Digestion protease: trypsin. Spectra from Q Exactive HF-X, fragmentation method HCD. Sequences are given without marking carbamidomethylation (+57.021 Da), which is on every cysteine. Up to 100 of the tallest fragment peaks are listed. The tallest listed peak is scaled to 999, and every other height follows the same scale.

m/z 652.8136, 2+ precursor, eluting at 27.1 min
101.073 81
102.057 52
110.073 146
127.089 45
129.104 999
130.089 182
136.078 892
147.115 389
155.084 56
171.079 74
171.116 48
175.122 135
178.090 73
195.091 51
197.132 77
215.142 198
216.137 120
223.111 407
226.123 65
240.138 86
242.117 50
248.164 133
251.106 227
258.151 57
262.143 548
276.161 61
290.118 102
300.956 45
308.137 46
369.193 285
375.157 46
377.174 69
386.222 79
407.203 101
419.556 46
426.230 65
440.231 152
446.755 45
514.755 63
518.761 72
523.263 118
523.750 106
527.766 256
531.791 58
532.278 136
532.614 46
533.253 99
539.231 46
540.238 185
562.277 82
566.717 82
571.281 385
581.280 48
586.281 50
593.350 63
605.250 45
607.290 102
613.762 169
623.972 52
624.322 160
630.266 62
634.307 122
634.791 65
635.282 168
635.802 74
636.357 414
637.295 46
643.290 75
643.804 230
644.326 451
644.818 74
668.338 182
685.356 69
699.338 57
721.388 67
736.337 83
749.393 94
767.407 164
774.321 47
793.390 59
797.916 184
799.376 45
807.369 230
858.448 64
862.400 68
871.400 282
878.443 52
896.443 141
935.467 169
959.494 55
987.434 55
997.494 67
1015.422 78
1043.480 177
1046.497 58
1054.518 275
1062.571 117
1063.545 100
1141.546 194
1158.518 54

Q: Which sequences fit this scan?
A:
* YSGTEVKYDDK - firm

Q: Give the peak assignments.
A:
Imm-E	102.057
y1-H2O	129.104
y1-NH3	130.089
Imm-Y	136.078
y1	147.115
a2	223.111
b2	251.106
y2	262.143
b3-H2O	290.118
int. SGTE	375.157
y3	377.174
y9-H2O 2+	518.761
y9 2+	527.766
y4	540.238
y10-H2O 2+	562.277
y10 2+	571.281
b6	637.295
prec-H2O 2+	643.804
y5	668.338
y6-H2O	749.393
y6	767.407
y7-H2O	878.443
y7	896.443
y8	997.494
b9	1043.480
y9	1054.518
y10	1141.546
b10	1158.518